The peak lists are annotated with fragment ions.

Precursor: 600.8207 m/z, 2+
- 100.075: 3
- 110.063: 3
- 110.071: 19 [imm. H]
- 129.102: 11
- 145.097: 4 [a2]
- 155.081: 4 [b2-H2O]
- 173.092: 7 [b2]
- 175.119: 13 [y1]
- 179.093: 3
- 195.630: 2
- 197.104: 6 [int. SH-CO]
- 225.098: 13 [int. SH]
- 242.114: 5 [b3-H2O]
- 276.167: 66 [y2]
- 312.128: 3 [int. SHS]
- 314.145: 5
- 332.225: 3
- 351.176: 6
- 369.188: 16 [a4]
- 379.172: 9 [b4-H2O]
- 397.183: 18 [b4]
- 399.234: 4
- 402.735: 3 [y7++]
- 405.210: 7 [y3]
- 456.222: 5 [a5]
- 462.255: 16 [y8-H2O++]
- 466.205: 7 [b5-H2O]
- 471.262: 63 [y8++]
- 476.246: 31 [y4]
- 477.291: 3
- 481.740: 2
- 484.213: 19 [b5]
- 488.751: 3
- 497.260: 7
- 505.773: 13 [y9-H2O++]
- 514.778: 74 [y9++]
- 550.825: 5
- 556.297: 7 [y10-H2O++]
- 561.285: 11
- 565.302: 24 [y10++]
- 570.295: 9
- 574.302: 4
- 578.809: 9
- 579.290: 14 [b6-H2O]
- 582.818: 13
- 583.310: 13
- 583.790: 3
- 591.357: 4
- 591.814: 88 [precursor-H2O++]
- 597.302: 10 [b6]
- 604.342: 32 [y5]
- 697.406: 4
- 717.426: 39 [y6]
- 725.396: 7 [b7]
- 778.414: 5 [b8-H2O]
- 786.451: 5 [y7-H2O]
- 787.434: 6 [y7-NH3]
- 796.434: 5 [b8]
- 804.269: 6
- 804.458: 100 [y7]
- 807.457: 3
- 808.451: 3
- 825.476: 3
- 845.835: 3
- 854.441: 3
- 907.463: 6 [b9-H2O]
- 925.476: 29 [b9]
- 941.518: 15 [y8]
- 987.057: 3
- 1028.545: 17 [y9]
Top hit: ATSHSLKAETR, 99%
Formula: C49H85N17O18; Calculated monoisotopic mass: 1199.6258 Da; Matched intensity: 84%; Cleavages seen: 10 of 10; From protein: Large ribosomal subunit protein bL25 (rplY, B2UL21); Protein positions: 2-12; Neutral mass: 1199.627 Da

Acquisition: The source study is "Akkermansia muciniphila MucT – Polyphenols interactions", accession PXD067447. The analysed material came from Akkermansia muciniphila ATCC BAA-835. The sample: strain: MucT (ATCC BAA-835); material: cells; medium: basal medium; treatment: vehicle control; time: 12 h. Cleavage enzyme: trypsin. Acquisition: HCD on Orbitrap Exploris 480.